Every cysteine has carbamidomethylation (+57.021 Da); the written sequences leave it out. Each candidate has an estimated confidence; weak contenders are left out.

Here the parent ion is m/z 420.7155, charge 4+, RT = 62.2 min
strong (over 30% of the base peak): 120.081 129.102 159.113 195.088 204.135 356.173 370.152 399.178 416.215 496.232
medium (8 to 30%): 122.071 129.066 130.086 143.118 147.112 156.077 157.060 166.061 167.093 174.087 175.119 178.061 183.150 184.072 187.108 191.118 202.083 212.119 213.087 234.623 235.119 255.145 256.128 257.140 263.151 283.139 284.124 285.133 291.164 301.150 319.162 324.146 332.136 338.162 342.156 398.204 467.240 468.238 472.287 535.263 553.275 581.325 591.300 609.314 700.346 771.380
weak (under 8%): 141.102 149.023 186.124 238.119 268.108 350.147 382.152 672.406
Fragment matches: 147.112 (y(1) +K), 204.135 (y(2) +G), 319.162 (y(3) +D), 416.215 (y(4) +P), 553.275 (y(5) +H), 700.346 (y(6) +F), 771.380 (y(7) +A), 195.088 (b(2) +GH), 342.156 (b(3) +F), 399.178 (b(4) +G), 496.232 (b(5) +P), 609.314 (b(6) +I), 129.102 (y(1)-H2O), 130.086 (y(1)-NH3), 186.124 (y(2)-H2O), 187.108 (y(2)-NH3), 301.150 (y(3)-H2O), 398.204 (y(4)-H2O), 535.263 (y(5)-H2O), 324.146 (b(3)-H2O), 591.300 (b(6)-H2O), 167.093 (a(2)), 468.238 (a(5)), 581.325 (a(6)), 174.087 (int. NS-CO), 184.072 (int. NS-H2O), 202.083 (int. NS), 213.087 (int. PD), 235.119 (int. HP), 257.140 (int. HF-CO), 285.133 (int. HF), 350.147 (int. HPD), 356.173 (int. AFH), 120.081 (imm. F)
Candidate: GHFGPINSVAFHPDGK [99%]
Mods: none; Molecular formula: C77H110N22O21; Monoisotopic mass: 1678.8216 Da; Error: +6.7 ppm; Matched intensity: 68%; Bonds covered: 12 of 15; Protein: Eukaryotic translation initiation factor 3 subunit I (EIF3I, Q13347); Residues: 283-298; Observed mass: 1678.833 Da; Order taken from the database: G1-H2, N7-V9

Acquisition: Source species: Homo sapiens. Proteins were digested with trypsin. Run on Q Exactive, fragmented with HCD.